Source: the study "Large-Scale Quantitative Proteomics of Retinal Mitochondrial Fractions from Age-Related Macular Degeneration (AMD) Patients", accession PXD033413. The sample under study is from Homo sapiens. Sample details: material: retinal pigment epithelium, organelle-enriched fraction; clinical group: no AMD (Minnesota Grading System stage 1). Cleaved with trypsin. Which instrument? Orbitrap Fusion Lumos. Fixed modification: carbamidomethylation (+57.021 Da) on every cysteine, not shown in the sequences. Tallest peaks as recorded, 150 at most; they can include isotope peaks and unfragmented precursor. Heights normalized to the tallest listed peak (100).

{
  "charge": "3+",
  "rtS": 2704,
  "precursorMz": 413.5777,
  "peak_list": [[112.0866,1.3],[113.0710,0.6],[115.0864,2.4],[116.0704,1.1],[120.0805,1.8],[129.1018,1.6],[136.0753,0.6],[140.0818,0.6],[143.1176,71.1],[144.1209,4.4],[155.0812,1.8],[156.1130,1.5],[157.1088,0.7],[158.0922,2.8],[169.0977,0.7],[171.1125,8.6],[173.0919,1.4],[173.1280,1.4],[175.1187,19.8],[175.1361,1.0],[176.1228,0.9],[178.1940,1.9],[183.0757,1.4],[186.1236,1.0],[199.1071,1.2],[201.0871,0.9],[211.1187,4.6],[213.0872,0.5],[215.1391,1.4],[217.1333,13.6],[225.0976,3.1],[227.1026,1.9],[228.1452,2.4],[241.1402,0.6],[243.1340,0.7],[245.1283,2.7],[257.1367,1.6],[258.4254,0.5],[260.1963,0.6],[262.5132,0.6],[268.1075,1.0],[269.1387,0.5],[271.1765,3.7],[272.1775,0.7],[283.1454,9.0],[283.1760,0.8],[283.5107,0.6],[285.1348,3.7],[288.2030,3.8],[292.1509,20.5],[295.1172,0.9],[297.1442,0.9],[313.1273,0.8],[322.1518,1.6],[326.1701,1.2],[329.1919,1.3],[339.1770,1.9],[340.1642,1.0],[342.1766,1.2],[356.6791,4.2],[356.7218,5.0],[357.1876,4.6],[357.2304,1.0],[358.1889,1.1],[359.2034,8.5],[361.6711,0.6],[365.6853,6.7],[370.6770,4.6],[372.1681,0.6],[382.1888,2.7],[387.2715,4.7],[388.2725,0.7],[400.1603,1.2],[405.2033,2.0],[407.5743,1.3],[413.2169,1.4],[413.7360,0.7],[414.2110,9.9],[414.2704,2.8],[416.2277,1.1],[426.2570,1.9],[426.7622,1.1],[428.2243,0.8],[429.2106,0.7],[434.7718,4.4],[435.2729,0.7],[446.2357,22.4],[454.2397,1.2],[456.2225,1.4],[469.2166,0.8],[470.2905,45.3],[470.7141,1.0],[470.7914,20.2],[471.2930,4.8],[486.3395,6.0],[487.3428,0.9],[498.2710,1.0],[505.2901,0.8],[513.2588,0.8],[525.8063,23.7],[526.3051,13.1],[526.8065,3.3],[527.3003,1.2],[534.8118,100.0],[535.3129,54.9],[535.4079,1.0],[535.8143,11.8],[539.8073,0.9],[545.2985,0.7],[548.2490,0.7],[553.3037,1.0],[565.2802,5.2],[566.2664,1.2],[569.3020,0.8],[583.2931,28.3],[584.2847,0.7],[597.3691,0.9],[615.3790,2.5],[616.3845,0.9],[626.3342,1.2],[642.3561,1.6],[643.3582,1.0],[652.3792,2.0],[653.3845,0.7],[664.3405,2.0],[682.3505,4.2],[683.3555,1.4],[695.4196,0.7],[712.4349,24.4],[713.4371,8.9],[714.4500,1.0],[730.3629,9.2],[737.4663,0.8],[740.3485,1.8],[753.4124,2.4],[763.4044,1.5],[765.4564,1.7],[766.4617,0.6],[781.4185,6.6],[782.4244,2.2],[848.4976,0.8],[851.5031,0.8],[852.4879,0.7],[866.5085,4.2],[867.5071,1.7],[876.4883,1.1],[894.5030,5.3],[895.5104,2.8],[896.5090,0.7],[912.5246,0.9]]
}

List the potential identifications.
* GLEARPEVVLR (0.99)

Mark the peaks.
  112.09 imm R-NH3
  143.12 a2
  144.12 a2 iso1
  157.11 y1-H2O
  158.09 y1-NH3
  171.11 b2
  173.09 int EA-CO
  175.12 y1
  176.12 y1 iso1
  183.08 int EA-H2O
  199.11 int PE-CO
  201.09 int EA
  215.14 int LE-CO
  227.10 int PE
  228.15 int AR
  243.13 int LE
  271.18 y2-NH3
  272.18 y2-NH3 iso1
  288.20 y2
  326.17 int PEV
  339.18 int EAR-H2O
  356.72 y6++
  357.19 int EAR
  358.19 int EAR iso1
  387.27 y3
  388.27 y3 iso1
  407.57 precursor-H2O+++
  426.26 y7-NH3++
  426.76 y7-NH3++ iso1
  434.77 y7++
  435.27 y7++ iso1
  454.24 int EARP
  470.29 y8++
  470.79 y8++ iso1
  471.29 y8++ iso2
  486.34 y4
  487.34 y4 iso1
  525.81 y9-H2O++
  526.31 y9-H2O++ iso1
  526.81 y9-H2O++ iso2
  534.81 y9++
  535.31 y9++ iso1
  535.81 y9++ iso2
  597.37 y5-H2O
  615.38 y5
  616.38 y5 iso1
  712.43 y6
  713.44 y6 iso1
  851.50 y7-NH3

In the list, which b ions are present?
b2.

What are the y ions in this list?
y1, y2, y3, y4, y5, y6, y7, y8 and y9.